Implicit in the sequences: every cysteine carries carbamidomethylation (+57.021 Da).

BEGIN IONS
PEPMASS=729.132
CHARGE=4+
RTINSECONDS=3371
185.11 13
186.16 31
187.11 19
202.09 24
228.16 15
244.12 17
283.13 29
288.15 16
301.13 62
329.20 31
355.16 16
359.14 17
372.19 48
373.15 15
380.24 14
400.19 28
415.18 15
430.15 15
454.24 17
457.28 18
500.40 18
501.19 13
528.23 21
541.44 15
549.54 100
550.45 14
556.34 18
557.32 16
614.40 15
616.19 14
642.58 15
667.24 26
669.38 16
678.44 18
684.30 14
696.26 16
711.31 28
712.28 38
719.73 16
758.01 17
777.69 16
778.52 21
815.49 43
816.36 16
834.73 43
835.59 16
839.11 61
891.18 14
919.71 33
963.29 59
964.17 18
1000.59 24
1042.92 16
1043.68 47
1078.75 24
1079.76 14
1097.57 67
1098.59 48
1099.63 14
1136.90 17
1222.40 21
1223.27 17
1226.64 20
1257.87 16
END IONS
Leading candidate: VSNVAGDDACSGILTVKEPPSFLVKPGR [99%]
Mods: only the fixed ones; Formula: C127H209N35O41S; Share of listed intensity explained: 58%; Backbone bonds with an ion: 18 of 27; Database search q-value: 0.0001; Protein match: Titin (TTN, Q8WZ42); Position in protein: 6238-6265; Protein's organism: Homo sapiens; Neutral mass: 2912.499 Da; Residues the ladder does not order: V1-N3, L14-K17, P20-F22, P26-R28
Interpreted peaks:
* 549.54 = y10²⁺
* 1097.57 = y10
* 301.13 = b3
* 839.11 = y24³⁺
* 963.29 = y18²⁺
* 1098.59 = y10 M+1
* 372.19 = a4
* 815.49 = y23³⁺
* 834.73 = y15²⁺
* 919.71 = y17²⁺
* 329.20 = y3
* 283.13 = b3-H2O
* 400.19 = b4
* 1000.59 = y9
* 1078.75 = y20²⁺
* 1222.40 = y23²⁺
* 528.23 = b6
* 1226.64 = y11
* 556.34 = y5
* 457.28 = y4
* 758.01 = y21³⁺
* 454.24 = b5-NH3
* 1257.87 = y24²⁺
* 1042.92 = y19²⁺
* 669.38 = y6
* 719.73 = y20³⁺
* 642.58 = y18³⁺
* 891.18 = y16²⁺

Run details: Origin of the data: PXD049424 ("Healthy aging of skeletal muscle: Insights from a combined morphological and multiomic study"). Derived from Homo sapiens. The sample: material: skeletal muscle biopsy; clinical group: healthy (no neuromuscular disorder); extract: whole tissue protein lysate, tryptic digest. The digest was prepared with trypsin. MS/MS on Orbitrap Fusion Lumos, fragmentation by HCD. Fragments were measured at unit resolution, so match them within 0.5 m/z.